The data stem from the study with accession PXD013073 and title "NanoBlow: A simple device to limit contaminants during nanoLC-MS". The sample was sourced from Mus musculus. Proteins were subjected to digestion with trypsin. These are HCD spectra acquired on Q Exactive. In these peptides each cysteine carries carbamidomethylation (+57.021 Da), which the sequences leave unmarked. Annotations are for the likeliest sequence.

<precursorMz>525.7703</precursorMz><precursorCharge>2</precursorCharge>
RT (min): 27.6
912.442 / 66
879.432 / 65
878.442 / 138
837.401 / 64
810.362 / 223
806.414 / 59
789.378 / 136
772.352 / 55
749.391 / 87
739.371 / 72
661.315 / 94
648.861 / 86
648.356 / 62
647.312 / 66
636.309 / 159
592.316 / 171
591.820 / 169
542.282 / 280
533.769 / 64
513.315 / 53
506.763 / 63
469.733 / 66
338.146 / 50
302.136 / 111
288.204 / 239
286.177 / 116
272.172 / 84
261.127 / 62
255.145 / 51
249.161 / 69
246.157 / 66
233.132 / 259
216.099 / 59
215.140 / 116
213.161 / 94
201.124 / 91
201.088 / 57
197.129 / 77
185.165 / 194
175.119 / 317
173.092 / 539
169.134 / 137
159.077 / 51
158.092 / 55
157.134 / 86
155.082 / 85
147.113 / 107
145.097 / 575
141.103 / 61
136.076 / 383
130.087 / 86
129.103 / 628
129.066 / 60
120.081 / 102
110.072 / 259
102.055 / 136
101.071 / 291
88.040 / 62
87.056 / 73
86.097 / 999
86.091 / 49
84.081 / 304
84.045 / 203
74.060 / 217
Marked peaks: 74.06 = a1; 84.05 = immonium E-H2O; 86.10 = immonium L/I; 87.06 = immonium N; 102.06 = immonium E; 136.08 = immonium Y; 145.10 = a2; 155.08 = b2-H2O; 158.09 = y1-NH3; 173.09 = b2; 175.12 = y1; 255.15 = y2-NH3; 272.17 = y2; 302.14 = b3; 636.31 = y5; 749.39 = y6; 878.44 = y7
Sequence: TAELNSYPR (99%)
Modified residues: none | Calculated mass: 1049.5142 Da | Error: +11.3 ppm | Matched intensity: 42% | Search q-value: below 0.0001 | From protein: Kinase suppressor of Ras 1 (Ksr1, Q61097) | Location: 98-106 | Taxon: Mus musculus | Neutral mass: 1049.526 Da | Residues whose order the peaks leave open: T1-A2, N5-Y7